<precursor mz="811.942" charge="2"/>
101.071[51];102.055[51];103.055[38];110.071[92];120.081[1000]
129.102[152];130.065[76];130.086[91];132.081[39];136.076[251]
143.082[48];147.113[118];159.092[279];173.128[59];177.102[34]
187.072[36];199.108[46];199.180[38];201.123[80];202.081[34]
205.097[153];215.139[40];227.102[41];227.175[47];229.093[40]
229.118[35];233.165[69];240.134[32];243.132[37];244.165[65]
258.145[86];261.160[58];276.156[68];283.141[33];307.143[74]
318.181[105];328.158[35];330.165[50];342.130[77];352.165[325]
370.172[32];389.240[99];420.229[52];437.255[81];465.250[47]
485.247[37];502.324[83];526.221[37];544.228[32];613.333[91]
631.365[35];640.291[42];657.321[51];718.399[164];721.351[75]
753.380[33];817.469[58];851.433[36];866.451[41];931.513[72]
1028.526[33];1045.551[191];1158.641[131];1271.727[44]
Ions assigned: 147.113 [y(1)], 276.156 [y(2)], 389.240 [y(3)], 502.324 [y(4)], 631.365 [y(5)], 718.399 [y(6)], 817.469 [y(7)], 931.513 [y(8)], 1045.551 [y(9)], 1158.641 [y(10)], 1271.727 [y(11)], 205.097 [b(2)], 352.165 [b(3)], 465.250 [b(4)], 129.102 [y(1)-18], 130.086 [y(1)-17], 258.145 [y(2)-18], 1028.526 [y(9)-17], 177.102 [a(2)], 437.255 [a(4)], 199.180 [internal-LL-28], 215.139 [internal-EI-28], 227.175 [internal-LL], 229.093 [internal-NN], 233.165 [internal-FL-28], 243.132 [internal-EI], 261.160 [internal-FL], 318.181 [internal-GFL], 330.165 [internal-SEI], 102.055 [immonium E], 120.081 [immonium F]
ID: FGFLLNNVSEIIEK - 0.99
Calculated mass: 1621.8716 Da; Intensity explained: 63%; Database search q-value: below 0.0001; Observed mass: 1621.869 Da

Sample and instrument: The sample derives from Drosophila melanogaster. Protease: trypsin. Fragmentation by HCD; spectra measured on Q Exactive.